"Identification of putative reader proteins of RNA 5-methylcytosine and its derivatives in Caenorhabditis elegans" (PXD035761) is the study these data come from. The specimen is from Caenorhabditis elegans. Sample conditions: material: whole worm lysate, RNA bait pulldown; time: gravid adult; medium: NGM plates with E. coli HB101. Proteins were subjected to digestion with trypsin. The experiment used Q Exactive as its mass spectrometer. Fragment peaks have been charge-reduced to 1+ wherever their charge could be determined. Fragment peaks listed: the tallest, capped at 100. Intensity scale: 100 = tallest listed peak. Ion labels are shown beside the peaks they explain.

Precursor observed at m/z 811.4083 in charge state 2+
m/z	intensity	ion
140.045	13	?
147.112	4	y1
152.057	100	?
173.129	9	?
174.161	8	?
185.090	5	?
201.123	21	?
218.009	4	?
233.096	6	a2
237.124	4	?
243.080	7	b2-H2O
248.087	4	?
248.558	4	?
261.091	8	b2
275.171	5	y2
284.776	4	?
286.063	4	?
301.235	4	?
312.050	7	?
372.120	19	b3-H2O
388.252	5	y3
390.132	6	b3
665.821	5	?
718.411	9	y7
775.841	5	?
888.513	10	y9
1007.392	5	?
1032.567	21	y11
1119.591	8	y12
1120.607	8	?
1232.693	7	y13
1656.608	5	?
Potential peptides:
  EMELSGSGLGSSVIQK (0.99)
PTMs: none
Cleavages seen: 9 of 15
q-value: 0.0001
Order taken from the database: E1-M2, G6-S7, G8-L9, G10-V13